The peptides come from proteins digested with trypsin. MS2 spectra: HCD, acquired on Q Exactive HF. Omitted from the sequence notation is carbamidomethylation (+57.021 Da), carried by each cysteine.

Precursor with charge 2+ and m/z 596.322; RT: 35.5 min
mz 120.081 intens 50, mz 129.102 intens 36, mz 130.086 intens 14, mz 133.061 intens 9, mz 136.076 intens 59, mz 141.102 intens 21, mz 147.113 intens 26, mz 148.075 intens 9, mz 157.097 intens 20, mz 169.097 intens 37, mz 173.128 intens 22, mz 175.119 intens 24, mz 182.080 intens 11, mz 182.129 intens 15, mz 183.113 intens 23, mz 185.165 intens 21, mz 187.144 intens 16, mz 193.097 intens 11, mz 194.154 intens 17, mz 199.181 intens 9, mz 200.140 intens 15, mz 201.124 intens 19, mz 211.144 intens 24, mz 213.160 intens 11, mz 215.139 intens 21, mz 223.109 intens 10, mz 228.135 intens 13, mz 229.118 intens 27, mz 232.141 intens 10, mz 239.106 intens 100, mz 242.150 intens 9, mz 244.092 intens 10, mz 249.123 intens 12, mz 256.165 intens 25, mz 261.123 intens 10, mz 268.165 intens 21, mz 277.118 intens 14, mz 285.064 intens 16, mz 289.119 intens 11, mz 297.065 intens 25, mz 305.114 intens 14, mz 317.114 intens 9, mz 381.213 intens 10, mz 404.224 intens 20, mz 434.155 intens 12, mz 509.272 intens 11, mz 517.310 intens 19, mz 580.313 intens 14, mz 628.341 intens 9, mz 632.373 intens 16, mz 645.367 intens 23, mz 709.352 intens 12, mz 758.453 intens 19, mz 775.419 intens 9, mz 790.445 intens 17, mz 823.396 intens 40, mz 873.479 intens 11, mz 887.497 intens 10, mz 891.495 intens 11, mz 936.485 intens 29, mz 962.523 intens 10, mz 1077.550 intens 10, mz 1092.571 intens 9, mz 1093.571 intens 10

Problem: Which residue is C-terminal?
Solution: Lysine (K)

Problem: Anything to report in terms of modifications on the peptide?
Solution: Modifications to report: none.

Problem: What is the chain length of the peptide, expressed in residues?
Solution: 11 amino acid residues.

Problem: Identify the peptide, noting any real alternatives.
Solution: VGVINEAQFSK
P(correct): 99%

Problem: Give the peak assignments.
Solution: 120.08 imm(F), 823.40 y7, 129.10 a2, 936.49 y8, 147.11 y1, 256.17 b3, 157.10 b2, 580.31 y5, 130.09 y1-NH3, 709.35 y6, 509.27 y4, 381.21 y3, 1093.57 y10 iso1, 1092.57 y10